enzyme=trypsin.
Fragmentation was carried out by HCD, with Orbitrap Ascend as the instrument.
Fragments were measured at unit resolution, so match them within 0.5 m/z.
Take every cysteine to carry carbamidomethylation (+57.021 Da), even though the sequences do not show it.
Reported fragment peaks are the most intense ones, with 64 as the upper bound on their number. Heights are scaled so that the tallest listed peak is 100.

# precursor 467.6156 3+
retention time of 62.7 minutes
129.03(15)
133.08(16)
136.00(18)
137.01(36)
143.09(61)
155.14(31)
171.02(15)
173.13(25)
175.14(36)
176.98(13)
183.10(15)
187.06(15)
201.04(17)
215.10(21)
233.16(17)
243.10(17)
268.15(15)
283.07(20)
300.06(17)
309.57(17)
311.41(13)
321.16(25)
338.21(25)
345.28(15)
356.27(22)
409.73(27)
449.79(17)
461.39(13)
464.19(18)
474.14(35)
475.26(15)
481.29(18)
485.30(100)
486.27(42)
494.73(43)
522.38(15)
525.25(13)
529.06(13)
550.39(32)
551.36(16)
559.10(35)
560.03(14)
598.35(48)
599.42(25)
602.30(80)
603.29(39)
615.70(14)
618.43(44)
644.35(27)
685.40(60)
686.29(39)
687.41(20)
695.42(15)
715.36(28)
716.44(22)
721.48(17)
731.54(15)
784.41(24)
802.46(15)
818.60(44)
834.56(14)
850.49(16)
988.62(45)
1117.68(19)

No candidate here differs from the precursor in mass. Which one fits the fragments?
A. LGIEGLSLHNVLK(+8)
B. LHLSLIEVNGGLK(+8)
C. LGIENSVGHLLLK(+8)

Candidate A.

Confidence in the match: almost certain, 99%
Peak labels: 143.09 -> a2; 988.62 -> y9; 618.43 -> y5; 818.60 -> y7; 494.73 -> y9^2+; 137.01 -> y1-H2O; 155.14 -> y1; 409.73 -> y7^2+; 644.35 -> y12^2+; 1117.68 -> y10; 481.29 -> y4; 268.15 -> y2; 171.02 -> b2; 731.54 -> y6; 311.41 -> y8^3+